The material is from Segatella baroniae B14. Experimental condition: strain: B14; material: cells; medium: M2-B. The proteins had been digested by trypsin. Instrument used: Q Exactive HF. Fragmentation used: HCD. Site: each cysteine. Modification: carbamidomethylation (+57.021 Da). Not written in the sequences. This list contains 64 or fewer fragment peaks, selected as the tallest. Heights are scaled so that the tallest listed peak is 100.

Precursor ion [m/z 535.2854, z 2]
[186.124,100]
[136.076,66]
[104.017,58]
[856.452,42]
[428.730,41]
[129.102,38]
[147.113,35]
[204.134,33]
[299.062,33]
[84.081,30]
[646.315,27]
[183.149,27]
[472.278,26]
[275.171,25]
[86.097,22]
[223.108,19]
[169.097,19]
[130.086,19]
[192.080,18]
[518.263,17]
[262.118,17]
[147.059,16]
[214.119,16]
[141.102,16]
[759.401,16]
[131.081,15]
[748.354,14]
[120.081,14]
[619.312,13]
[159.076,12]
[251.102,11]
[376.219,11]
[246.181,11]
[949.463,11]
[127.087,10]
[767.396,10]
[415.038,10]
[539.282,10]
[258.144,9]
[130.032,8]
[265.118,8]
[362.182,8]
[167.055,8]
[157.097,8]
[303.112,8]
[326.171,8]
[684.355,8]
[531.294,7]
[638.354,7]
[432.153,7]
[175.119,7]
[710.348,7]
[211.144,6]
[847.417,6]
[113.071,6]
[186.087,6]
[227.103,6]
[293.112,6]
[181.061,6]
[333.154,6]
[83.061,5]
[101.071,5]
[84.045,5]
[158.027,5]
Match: NVPIDNNGVK
Posterior probability: 99%
Theoretical neutral mass: 1068.5564 Da
Error: -0.1 ppm
Intensity explained: 38%
Cleavages seen: 6 of 9
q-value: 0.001
Protein: Outer membrane protein (PBR_0332, D8DXY3)
Location: 186-195
Specificity: one end was not made by the enzyme
Peak labels:
[186.124,100] <a(2)>
[136.076,66] <?>
[104.017,58] <?>
[856.452,42] <y(8)>
[428.730,41] <y(8)²⁺>
[129.102,38] <y(1)-H2O>
[147.113,35] <y(1)>
[204.134,33] <?>
[299.062,33] <?>
[84.081,30] <imm K-NH3>
[646.315,27] <y(6)>
[183.149,27] <?>
[472.278,26] <?>
[275.171,25] <?>
[86.097,22] <imm L/I>
[223.108,19] <?>
[169.097,19] <?>
[130.086,19] <y(1)-NH3>
[192.080,18] <?>
[518.263,17] <?>
[262.118,17] <?>
[147.059,16] <?>
[214.119,16] <b(2)>
[141.102,16] <?>
[759.401,16] <y(7)>
[131.081,15] <?>
[748.354,14] <?>
[120.081,14] <?>
[619.312,13] <?>
[159.076,12] <?>
[251.102,11] <?>
[376.219,11] <?>
[246.181,11] <y(2)>
[949.463,11] <?>
[127.087,10] <?>
[767.396,10] <?>
[415.038,10] <?>
[539.282,10] <b(5)>
[258.144,9] <?>
[130.032,8] <?>
[265.118,8] <?>
[362.182,8] <?>
[167.055,8] <?>
[157.097,8] <?>
[303.112,8] <?>
[326.171,8] <PID internal>
[684.355,8] <?>
[531.294,7] <y(5)>
[638.354,7] <?>
[432.153,7] <?>
[175.119,7] <?>
[710.348,7] <?>
[211.144,6] <?>
[847.417,6] <?>
[113.071,6] <?>
[186.087,6] <?>
[227.103,6] <?>
[293.112,6] <?>
[181.061,6] <?>
[333.154,6] <?>
[83.061,5] <?>
[101.071,5] <?>
[84.045,5] <?>
[158.027,5] <?>